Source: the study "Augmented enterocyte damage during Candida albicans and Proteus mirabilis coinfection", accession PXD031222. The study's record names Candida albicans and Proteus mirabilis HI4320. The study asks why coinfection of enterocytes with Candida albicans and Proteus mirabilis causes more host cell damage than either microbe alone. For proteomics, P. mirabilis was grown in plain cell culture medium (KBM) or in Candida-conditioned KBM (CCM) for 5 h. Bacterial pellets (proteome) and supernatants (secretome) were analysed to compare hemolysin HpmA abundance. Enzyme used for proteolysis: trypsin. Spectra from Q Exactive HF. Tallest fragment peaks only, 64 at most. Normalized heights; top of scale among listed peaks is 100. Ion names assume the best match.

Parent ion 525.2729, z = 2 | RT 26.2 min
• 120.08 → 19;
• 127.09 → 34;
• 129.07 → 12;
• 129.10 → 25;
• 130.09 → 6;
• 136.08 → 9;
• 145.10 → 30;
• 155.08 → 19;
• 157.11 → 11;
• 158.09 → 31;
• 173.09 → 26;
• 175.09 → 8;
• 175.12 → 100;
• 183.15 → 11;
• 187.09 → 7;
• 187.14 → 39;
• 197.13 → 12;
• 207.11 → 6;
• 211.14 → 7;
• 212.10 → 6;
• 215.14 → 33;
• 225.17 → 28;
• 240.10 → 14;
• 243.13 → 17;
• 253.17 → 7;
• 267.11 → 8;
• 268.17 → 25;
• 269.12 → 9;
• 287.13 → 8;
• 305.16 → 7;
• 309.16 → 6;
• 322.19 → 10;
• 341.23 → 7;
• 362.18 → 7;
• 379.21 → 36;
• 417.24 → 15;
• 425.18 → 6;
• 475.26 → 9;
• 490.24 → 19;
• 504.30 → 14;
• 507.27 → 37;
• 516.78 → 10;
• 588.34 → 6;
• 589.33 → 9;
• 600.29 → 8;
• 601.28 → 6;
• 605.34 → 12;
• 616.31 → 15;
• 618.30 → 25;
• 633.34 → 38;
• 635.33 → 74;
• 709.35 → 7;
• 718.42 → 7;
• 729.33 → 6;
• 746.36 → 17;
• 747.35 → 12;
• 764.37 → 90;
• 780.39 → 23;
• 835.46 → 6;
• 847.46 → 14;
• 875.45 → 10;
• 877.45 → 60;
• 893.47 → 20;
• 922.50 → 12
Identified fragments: 175.12 [y1 +R] | 322.19 [y2 +F] | 379.21 [y3 +G] | 507.27 [y4 +Q] | 635.33 [y5 +Q] | 764.37 [y6 +E] | 877.45 [y7 +L] | 173.09 [b2 +AT] | 157.11 [y1-H2O] | 158.09 [y1-NH3] | 305.16 [y2-NH3] | 362.18 [y3-NH3] | 490.24 [y4-NH3] | 618.30 [y5-NH3] | 746.36 [y6-H2O] | 747.35 [y6-NH3] | 155.08 [b2-H2O] | 268.17 [b3-H2O] | 145.10 [a2] | 187.14 [int TL-CO] | 197.13 [int TL-H2O] | 215.14 [int TL] | 243.13 [int LE] | 120.08 [immonium F]
Peptide: ATLEQQGFR 99%
PTMs: none; Precursor mass error: +1.0 ppm; Explained intensity: 62%; Bond coverage: 7 of 8
Apparently also in the isolation window: RLAYEIER (2+, m/z 525.29): 341.23 [b3] | 417.24 [y3] | 504.30 [b4] | 633.34 [b5] | 709.35 [y5] | 780.39 [y6] | 893.47 [y7]